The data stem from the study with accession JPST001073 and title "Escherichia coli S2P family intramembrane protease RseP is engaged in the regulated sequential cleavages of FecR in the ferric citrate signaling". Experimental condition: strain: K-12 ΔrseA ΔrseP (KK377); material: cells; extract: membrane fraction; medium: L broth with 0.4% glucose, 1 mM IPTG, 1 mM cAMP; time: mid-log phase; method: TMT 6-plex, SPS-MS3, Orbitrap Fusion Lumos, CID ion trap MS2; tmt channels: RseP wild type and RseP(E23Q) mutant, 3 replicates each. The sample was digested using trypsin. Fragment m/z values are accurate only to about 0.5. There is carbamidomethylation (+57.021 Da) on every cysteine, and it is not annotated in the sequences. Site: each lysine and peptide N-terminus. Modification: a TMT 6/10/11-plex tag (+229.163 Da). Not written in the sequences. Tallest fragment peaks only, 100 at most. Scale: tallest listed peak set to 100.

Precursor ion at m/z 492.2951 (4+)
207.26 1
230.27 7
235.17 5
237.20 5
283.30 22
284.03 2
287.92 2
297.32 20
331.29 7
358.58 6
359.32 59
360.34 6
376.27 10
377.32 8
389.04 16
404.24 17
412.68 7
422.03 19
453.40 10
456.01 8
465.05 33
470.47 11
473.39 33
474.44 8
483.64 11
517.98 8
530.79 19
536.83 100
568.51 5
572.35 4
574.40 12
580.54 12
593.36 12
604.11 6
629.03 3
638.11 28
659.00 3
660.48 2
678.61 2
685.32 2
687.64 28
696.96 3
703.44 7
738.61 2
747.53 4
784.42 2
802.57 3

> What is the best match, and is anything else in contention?
EPHVDKVETPK
Match confidence: firm
Not ruled out: none in contention

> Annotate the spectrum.
y2²⁺ (237.20), y3²⁺ (287.92), b3²⁺ (297.32), a1 (331.29), b1 (359.32), b1 13C (360.34), y1 (376.27), b6³⁺ (389.04), b5²⁺ (404.24), b7³⁺ (422.03), b8³⁺ (465.05), y2 (473.39), y2 13C (474.44), y10³⁺ (536.83), y3 (574.40), y6²⁺ (580.54), b3 (593.36), y7-H2O²⁺ (629.03), y7²⁺ (638.11), y8²⁺ (687.64), b8²⁺ (696.96), y4 (703.44), y5 (802.57)